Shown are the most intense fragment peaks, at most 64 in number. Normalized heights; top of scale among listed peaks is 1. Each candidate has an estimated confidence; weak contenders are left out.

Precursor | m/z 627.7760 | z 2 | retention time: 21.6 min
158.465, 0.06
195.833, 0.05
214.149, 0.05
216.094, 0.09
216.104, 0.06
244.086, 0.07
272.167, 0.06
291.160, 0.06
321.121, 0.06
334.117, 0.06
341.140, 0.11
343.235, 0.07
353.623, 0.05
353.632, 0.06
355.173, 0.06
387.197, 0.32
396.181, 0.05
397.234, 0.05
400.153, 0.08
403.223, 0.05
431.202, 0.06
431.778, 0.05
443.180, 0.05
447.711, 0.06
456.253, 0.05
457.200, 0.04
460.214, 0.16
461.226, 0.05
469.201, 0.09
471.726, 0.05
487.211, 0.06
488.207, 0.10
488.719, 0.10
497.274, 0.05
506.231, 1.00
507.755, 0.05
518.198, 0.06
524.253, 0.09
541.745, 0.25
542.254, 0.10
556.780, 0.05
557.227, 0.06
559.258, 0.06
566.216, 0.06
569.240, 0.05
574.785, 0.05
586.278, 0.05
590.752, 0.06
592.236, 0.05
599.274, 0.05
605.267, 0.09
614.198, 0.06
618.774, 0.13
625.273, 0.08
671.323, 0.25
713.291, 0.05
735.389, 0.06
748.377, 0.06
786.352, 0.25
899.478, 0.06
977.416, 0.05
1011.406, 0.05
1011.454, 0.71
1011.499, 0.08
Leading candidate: (cam)-DAPQDFHPDR (confidence 0.85); or another sequence or form (confidence 0.15)
Chemical formula: C53H75N17O19; Monoisotopic mass: 1253.5425 Da; Explained intensity: 54%; Backbone bonds with an ion: 7 of 9; From protein: Filamin-A (FLNA, P21333); Neutral mass: 1253.537 Da; Residues the ladder does not order: P8-R10
Peak labels: {"a2": 216.094, "b2": 244.086, "b3": 341.140, "y3": 387.197, "b4": 469.201, "internal PQDF": 488.207, "y8^2": 506.231, "y4": 524.253, "y9^2": 541.745, "b5-H2O": 566.216, "prec-H2O^2": 618.774, "y5": 671.323, "b6-H2O": 713.291, "y6": 786.352, "y8": 1011.454}

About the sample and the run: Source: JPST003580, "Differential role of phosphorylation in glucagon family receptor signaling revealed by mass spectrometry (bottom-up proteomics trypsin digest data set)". Sample source (organism): Homo sapiens. Recorded for this sample: strain: FreeStyle 293-F; material: cells; treatment: GIP (1-42); dose: 1 µM; time: 10 min. Digest: trypsin.